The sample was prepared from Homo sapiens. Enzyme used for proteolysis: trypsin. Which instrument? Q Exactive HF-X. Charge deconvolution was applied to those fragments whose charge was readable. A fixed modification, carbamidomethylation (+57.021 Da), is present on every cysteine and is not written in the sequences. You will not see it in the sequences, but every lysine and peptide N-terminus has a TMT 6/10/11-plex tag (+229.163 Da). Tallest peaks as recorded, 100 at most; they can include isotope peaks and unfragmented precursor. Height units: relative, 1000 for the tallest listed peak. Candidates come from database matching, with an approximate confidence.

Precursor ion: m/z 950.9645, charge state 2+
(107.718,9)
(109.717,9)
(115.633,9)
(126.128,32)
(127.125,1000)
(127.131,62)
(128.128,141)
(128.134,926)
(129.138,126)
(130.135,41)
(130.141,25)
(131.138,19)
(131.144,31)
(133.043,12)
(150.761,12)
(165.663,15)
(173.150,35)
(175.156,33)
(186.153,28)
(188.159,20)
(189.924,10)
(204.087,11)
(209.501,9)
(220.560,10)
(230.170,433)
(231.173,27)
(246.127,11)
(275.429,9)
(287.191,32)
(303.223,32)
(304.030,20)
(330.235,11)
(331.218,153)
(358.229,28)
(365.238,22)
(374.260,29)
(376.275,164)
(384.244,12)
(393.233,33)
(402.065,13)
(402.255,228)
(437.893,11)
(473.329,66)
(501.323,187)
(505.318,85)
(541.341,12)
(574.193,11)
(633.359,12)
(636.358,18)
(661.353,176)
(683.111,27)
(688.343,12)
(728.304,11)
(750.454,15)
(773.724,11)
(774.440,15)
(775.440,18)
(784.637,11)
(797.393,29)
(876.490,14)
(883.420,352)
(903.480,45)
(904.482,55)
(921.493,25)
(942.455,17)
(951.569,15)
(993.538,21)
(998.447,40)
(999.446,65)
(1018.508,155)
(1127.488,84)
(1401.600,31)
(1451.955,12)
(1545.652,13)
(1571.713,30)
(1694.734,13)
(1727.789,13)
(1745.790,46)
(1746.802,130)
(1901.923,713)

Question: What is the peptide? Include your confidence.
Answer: TAVCIEN[Deamidated]SCMEK - 0.99

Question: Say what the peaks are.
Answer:
mz,ion
376.275,y1
505.318,y2
636.358,y3
883.420,y5
998.447,y6
1127.488,y7
331.218,b1
402.255,b2
501.323,b3
661.353,b4
774.440,b5
903.480,b6
1018.508,b7
384.244,b2-H2O
303.223,a1
374.260,a2
473.329,a3
633.359,a4
942.455,prec-NH3 2+
133.043,imm. C(cam)
230.170,intact tag
126.128,reporter ion
127.125,reporter ion
127.131,reporter ion
128.128,reporter ion
128.134,reporter ion
129.138,reporter ion
130.135,reporter ion
130.141,reporter ion
131.138,reporter ion
131.144,reporter ion
231.173,intact tag 13C

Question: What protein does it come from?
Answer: Periostin (POSTN, Q15063), residues 464 to 475.

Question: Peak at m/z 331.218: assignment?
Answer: Ion: b1. m/z: 331.218. Corresponds to the first residue (T), charge 1+.

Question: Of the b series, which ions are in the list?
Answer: b1, b2, b3, b4, b5, b6 and b7.